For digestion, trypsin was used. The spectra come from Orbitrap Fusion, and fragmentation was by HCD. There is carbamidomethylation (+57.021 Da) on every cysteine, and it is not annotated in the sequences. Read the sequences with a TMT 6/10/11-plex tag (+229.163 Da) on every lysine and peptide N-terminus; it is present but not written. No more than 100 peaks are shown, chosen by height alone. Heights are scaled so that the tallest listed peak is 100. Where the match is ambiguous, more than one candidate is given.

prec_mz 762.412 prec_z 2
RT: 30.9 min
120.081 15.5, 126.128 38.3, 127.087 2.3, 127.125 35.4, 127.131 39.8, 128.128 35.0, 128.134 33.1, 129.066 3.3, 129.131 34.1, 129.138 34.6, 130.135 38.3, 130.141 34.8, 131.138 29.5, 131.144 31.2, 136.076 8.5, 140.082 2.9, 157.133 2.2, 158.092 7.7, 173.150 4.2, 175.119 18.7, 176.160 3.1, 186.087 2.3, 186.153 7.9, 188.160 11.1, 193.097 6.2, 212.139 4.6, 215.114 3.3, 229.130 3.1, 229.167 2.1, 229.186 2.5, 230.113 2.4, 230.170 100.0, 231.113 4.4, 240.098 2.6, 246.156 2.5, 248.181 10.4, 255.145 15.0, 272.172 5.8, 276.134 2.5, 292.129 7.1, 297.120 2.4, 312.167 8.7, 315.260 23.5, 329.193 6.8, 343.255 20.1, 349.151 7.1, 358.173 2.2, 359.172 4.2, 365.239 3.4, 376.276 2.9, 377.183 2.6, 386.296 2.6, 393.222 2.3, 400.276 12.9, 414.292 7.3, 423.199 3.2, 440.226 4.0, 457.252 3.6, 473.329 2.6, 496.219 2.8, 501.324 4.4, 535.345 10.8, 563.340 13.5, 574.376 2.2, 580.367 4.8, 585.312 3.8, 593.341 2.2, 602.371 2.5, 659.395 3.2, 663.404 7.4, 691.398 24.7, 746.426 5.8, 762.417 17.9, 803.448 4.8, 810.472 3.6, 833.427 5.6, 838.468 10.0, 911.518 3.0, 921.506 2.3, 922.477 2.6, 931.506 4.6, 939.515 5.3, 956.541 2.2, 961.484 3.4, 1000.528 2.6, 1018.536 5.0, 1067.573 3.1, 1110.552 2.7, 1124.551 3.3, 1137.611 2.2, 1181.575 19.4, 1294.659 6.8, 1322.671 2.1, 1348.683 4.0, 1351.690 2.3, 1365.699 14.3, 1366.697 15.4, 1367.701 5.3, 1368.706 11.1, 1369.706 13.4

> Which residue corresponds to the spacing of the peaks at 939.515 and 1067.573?
The residue mass of glutamine (Q) is 128.059, which matches the gap of 128.058.

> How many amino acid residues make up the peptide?
11 residues long.

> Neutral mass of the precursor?
It is 1522.809 Da, since (m/z − 1.00728) × 2 gives that value.

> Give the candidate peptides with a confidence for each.
  LGYQFTQQGPR (confidence 0.99)

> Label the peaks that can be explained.
175.119 (y1 +R) | 272.172 (y2 +P) | 329.193 (y3 +G) | 457.252 (y4 +Q) | 585.312 (y5 +Q) | 833.427 (y7 +FT) | 961.484 (y8 +Q) | 1124.551 (y9 +Y) | 1181.575 (y10 +G) | 343.255 (b1 +L) | 400.276 (b2 +G) | 563.340 (b3 +Y) | 691.398 (b4 +Q) | 838.468 (b5 +F) | 939.515 (b6 +T) | 1067.573 (b7 +Q) | 158.092 (y1-NH3) | 255.145 (y2-NH3) | 312.167 (y3-NH3) | 440.226 (y4-NH3) | 921.506 (b6-H2O) | 315.260 (a1) | 535.345 (a3) | 663.404 (a4) | 810.472 (a5) | 911.518 (a6) | 762.417 (precursor++) | 186.087 (internal-QG) | 230.113 (internal-TQ) | 276.134 (internal-QF) | 292.129 (internal-YQ) | 349.151 (internal-GYQ) | 358.173 (internal-TQQ) | 359.172 (internal-QFT-H2O) | 377.183 (internal-QFT) | 496.219 (internal-GYQF) | 120.081 (F immonium) | 136.076 (Y immonium) | 230.170 (whole tag) | 126.128 (reporter ion) | 127.125 (reporter ion) | 127.131 (reporter ion) | 128.128 (reporter ion) | 128.134 (reporter ion) | 129.131 (reporter ion) | 129.138 (reporter ion) | 130.135 (reporter ion) | 130.141 (reporter ion) | 131.138 (reporter ion) | 131.144 (reporter ion)
Likely also present: LASTGSGQSFLAR (2+), giving 246.156 (y2) | 414.292 (b2) | 501.324 (b3) | 593.341 (y5) | 602.371 (b4) | 659.395 (b5) | 746.426 (b6) | 803.448 (b7) | 922.477 (y9) | 931.506 (b8) | 1018.536 (b9) | 1110.552 (y11)